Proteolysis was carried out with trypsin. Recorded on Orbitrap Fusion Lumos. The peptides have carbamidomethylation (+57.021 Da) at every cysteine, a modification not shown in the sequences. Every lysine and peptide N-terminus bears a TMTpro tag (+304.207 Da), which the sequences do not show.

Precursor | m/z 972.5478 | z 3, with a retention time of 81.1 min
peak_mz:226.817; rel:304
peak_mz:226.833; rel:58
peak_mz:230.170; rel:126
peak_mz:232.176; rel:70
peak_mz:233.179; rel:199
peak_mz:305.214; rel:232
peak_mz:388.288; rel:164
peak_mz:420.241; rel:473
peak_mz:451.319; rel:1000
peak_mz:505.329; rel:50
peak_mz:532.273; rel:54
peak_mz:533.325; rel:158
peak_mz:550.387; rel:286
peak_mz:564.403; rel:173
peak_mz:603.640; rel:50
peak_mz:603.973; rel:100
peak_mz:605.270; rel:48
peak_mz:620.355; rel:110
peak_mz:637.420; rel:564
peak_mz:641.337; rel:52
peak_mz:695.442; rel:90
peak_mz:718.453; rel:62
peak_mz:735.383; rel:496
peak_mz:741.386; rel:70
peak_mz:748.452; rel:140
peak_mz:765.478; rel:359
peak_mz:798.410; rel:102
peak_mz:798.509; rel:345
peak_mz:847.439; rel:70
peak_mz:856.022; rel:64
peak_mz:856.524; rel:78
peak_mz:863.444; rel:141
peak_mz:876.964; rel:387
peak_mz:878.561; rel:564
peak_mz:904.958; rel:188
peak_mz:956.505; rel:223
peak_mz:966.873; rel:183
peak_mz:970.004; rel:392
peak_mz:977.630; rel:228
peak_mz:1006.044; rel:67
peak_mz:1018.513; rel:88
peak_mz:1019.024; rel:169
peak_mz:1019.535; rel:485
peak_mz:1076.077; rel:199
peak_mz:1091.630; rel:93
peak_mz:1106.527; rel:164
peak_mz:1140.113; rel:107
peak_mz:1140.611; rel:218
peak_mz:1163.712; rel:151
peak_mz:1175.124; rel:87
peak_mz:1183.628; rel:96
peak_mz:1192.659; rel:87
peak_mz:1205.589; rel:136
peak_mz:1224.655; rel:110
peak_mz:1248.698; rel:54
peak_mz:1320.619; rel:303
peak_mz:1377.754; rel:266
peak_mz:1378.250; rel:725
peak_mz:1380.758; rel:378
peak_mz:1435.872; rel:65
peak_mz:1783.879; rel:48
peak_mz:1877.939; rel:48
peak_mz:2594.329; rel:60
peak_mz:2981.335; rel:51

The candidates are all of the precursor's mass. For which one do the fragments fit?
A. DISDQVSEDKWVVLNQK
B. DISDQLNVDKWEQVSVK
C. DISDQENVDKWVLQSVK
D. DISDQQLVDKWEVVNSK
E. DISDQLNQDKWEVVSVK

C. Looking at matched b and y ions, we get 9 for A, 11 for B, 24 for C, 7 for D and 11 for E.

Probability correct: 99%
Explained peaks: 305.214 tag ion | 420.241 b1 | 451.319 y1 | 505.329 a2 | 533.325 b2 | 550.387 y2 | 620.355 b3 | 637.420 y3 | 718.453 KWV internal | 735.383 b4 | 748.452 y4-NH3 | 765.478 y4 | 798.509 y8++ | 856.022 y9++ | 856.524 y9++ iso1 | 863.444 b5 | 876.964 b10++ | 878.561 y5 | 966.873 prec-NH3+++ | 970.004 b11++ | 977.630 y6 | 1019.535 b12++ | 1076.077 b13++ | 1106.527 b7 | 1140.113 b14++ | 1140.611 b14++ iso1 | 1163.712 y7 | 1183.628 b15++ | 1205.589 b8 | 1224.655 b16-NH3++ | 1248.698 y16++ | 1320.619 b9